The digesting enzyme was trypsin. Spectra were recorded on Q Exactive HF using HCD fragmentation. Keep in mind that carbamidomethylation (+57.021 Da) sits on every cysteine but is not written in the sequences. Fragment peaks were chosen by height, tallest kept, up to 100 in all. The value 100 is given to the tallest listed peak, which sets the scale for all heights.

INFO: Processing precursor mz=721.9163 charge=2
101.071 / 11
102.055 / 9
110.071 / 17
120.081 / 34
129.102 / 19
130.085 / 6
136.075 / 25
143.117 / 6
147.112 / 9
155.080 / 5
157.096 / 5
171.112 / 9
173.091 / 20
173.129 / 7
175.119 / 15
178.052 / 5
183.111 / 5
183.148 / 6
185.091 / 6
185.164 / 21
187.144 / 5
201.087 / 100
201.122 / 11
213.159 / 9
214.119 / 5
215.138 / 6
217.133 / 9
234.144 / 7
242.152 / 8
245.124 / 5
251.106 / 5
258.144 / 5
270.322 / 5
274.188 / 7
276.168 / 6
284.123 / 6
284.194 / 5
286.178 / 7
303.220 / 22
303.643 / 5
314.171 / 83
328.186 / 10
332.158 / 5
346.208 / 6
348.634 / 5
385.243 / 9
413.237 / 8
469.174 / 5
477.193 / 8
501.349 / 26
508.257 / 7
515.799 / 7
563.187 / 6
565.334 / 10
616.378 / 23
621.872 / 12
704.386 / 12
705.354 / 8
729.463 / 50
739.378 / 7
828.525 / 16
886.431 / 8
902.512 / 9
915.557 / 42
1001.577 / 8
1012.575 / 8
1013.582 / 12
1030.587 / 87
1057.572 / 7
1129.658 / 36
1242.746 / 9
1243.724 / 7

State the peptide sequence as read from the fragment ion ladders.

At charge 2+, a precursor m/z of 721.9163 gives a neutral mass of 1441.818 Da.

y ladder, read from the C-terminal end, beginning with water plus a proton (19.018):
y1 147.112: +128.094 = K
y ion 501.349: +354.237 = an unread stretch
y ion 616.378: +115.029 = D
y ion 729.463: +113.085 = L/I
y ion 828.525: +99.062 = V
y ion 915.557: +87.032 = S
y ion 1030.587: +115.030 = D
y ion 1129.658: +99.071 = V
y ion 1242.746: +113.088 = L/I
Gap between the last y ion and the whole peptide (MH+): 200.08 = a gap that may be A + E (this step gives no order)

b series, N-terminal end first, starting from the mass of a proton (1.007):
b2 201.087: +200.080 = a gap that may be A + E (this step gives no order)
b3 314.171: +113.084 = L/I
b4 413.237: +99.066 = V

From these steps alone: (200.080 Da)LVDSVLD(354.237 Da)K. Each L may be isoleucine.

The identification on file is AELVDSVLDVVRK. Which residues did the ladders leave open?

Gap 200.080 -> AE (200.080)
Gap 354.237 -> VVR (354.238)
The whole peptide comes to 1441.814 Da, against 1441.818 measured.

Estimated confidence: 99%
Assignments: imm. E = 102.055 | y1-H2O = 129.102 | y1-NH3 = 130.085 | y1 = 147.112 | a2 = 173.091 | internal LV-CO = 185.164 | b2 = 201.087 | internal LV = 213.159 | a3 = 286.178 | b3 = 314.171 | internal LVD = 328.186 | a4 = 385.243 | b4 = 413.237 | y4 = 501.349 | y9^2 = 515.799 | y10^2 = 565.334 | y5 = 616.378 | y11^2 = 621.872 | y6 = 729.463 | y7 = 828.525 | y8 = 915.557 | y9-H2O = 1012.575 | y9 = 1030.587 | y10 = 1129.658 | y11 = 1242.746